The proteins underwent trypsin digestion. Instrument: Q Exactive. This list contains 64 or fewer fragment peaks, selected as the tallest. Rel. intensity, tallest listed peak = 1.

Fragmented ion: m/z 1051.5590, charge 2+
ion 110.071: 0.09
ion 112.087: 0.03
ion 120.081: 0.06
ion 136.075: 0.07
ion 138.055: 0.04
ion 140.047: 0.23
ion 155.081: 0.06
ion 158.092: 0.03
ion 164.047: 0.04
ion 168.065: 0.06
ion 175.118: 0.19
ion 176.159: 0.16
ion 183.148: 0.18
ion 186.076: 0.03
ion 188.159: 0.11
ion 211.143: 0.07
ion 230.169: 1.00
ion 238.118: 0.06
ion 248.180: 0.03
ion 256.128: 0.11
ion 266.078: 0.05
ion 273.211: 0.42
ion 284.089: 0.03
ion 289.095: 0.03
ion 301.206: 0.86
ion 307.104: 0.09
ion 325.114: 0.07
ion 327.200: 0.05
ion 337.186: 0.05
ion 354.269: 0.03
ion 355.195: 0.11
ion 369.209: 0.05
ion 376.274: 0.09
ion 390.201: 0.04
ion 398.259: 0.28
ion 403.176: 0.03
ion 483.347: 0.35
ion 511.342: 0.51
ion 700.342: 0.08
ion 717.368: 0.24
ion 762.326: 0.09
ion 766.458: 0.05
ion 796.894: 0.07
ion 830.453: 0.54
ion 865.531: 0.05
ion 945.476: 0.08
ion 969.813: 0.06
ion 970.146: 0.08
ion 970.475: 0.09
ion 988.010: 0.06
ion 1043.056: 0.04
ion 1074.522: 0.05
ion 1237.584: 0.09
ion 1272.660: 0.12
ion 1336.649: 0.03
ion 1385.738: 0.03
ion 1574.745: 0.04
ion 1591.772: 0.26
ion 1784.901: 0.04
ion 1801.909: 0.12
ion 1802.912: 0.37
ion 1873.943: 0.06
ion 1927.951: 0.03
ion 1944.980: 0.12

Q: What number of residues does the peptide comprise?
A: 17 residues long.

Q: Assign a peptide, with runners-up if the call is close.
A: [TMT6plex]-APIPGTVYEDIPLSNMR
Reliability: confident, 99%
Also possible: none in contention

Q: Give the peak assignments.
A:
mz,ion
175.118,y1
717.368,y6
830.453,y7
945.476,y8
1074.522,y9
1237.584,y10
1336.649,y11
1591.772,y14
1801.909,y16
301.206,b1
398.259,b2
511.342,b3
766.458,b6
865.531,b7
1272.660,b10
1385.738,b11
158.092,y1-NH3
403.176,y3-NH3
700.342,y6-NH3
1574.745,y14-NH3
273.211,a1
483.347,a3
155.081,PG internal
183.148,PI-CO internal
211.143,PI internal
238.118,PGT-H2O internal
256.128,PGT internal
355.195,PGTV internal
369.209,IPGT internal
112.087,imm(R-NH3)
136.075,imm(Y)
230.169,tag ion

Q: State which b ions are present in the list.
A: b1, b2, b3, b6, b7, b10 and b11.

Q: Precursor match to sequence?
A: Taking 1051.5613 as the calculated m/z, the error equals -2.2 ppm.

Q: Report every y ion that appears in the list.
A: y1, y6, y7, y8, y9, y10, y11, y14 and y16.